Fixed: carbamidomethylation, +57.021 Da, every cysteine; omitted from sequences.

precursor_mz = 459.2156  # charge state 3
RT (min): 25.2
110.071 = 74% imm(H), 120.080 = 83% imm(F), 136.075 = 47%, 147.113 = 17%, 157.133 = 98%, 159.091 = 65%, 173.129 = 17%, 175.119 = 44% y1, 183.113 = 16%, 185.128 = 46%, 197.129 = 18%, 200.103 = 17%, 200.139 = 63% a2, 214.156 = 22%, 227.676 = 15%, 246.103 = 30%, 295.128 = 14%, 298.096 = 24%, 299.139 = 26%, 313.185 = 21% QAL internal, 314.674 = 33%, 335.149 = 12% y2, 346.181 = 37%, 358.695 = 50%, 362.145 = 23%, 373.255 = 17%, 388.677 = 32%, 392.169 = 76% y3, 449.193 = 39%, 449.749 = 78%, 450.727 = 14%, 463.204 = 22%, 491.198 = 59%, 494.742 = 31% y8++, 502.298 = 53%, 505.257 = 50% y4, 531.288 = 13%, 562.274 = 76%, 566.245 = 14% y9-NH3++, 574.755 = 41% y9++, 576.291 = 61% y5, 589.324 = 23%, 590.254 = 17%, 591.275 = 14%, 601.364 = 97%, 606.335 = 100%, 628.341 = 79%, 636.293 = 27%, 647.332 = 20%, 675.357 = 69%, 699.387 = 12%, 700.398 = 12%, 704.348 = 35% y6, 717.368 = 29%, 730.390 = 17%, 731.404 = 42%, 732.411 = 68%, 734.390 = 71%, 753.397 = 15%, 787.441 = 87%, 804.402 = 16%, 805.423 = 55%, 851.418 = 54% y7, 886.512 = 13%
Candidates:
- NLCHFQALGCR (confidence 0.99)
Modifications: only the fixed ones
Formula: C57H90N20O16S2
Precursor error: -2.6 ppm
Share of listed intensity explained: 26%
Cleavages seen: 9 of 10
Protein: Pyrroline-5-carboxylate reductase 3 (PYCR3, Q53H96)
Organism: Homo sapiens
Measured neutral mass: 1374.625 Da
Order not fixed by the main ion series: N1-L2
Looks chimeric with: HSEHVWVEVVR (3+, m/z 459.57): y3 at 373.255, b4 at 491.198, y4 at 502.298, y5 at 601.364, y6 at 787.441, y7 at 886.512

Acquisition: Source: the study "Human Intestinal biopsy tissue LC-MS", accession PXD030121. The origin of the sample is Homo sapiens. The digesting enzyme was trypsin. MS/MS on Orbitrap Exploris 480, fragmentation by HCD.